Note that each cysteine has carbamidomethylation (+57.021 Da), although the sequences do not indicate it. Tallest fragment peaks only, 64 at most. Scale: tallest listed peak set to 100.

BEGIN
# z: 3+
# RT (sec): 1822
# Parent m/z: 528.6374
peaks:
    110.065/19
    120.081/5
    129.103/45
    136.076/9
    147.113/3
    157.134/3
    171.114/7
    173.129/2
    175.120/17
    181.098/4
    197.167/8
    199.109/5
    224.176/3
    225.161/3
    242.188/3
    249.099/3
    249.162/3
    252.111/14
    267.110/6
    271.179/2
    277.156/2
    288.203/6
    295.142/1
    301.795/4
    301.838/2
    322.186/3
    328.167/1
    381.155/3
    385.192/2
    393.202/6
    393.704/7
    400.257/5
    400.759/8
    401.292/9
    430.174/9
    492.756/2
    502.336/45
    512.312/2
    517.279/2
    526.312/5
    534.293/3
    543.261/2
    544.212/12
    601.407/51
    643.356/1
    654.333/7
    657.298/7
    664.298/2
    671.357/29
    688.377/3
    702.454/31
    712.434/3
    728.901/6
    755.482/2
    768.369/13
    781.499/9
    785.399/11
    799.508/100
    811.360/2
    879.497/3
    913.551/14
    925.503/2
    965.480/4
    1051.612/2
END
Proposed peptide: KLYEHNPTVTLLR [0.99]
Formula: C72H118N20O20; Protein's organism: Sordaria macrospora; Observed mass: 1582.890 Da; Stretches of unproven order: K1-L2, Y3-E4
Fragment ions:
immonium Y 136.08
int(PT-CO) 171.11
y1 175.12
int(PT-H2O) 181.10
int(PT) 199.11
b2-H2O 224.18
b2-NH3 225.16
b2 242.19
int(EH-H2O) 249.10
int(LY-CO) 249.16
int(HN) 252.11
int(EH) 267.11
y2-NH3 271.18
int(LY) 277.16
y2 288.20
int(EHN) 381.16
b6++ 393.20
y7++ 400.26
y3 401.29
int(YEH) 430.17
y4 502.34
int(PTVTL) 512.31
b4 534.29
int(LYEH) 543.26
y5 601.41
a5 643.36
b5-NH3 654.33
b5 671.36
y6 702.45
b6-NH3 768.37
y7-H2O 781.50
b6 785.40
y7 799.51
y8 913.55
b8-H2O 965.48

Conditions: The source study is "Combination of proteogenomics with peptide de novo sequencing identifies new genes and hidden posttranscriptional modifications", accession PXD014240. The sample was prepared from Sordaria macrospora. Sample details: strain: R19027 (wild type); genotype: wild type; genome: PRJNA391581; material: mycelium; time: 7 days; medium: BMM liquid medium; method: trypsin digestion, pH 8. Digest: trypsin.